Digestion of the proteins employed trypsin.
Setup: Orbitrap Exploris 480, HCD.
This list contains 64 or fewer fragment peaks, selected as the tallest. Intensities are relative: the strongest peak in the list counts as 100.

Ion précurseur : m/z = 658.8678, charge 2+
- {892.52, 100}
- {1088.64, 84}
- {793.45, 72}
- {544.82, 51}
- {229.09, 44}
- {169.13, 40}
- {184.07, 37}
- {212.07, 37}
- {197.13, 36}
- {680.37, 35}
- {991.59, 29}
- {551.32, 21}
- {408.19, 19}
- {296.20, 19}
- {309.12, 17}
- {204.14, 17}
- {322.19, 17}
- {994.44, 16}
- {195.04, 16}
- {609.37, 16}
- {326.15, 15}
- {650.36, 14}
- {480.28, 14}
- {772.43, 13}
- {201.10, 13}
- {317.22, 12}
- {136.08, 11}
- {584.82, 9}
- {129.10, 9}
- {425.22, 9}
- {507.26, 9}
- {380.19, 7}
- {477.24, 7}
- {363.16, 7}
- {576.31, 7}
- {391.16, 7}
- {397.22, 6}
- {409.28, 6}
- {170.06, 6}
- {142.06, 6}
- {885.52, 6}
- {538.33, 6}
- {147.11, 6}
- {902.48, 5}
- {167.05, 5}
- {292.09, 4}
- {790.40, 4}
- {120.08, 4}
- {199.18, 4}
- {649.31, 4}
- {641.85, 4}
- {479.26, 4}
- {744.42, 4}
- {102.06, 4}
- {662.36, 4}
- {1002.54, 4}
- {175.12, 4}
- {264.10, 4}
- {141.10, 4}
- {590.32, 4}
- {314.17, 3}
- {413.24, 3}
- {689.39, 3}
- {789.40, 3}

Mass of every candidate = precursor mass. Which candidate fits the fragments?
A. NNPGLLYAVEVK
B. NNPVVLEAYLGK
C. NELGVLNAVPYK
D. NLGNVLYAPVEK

Best fit: B
Ion matches (b and y): 6 for A, 14 for B, 1 for C and 1 for D.

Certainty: 99%
What each peak is:
147.11  y1
204.14  y2
317.22  y3
480.28  y4
551.32  y5
680.37  y6
793.45  y7
892.52  y8
991.59  y9
1088.64  y10
544.82  y10^2
229.09  b2
326.15  b3
425.22  b4
129.10  y1-H2O
662.36  y6-H2O
212.07  b2-NH3
309.12  b3-NH3
408.19  b4-NH3
507.26  b5-NH3
201.10  a2
397.22  a4
650.36  p-NH3^2
169.13  internal PV-CO
197.13  internal PV
296.20  internal PVV
314.17  internal LEA
409.28  internal PVVL
413.24  internal VLEA
477.24  internal LEAY
538.33  internal PVVLE
609.37  internal PVVLEA
102.06  imm(E)
136.08  imm(Y)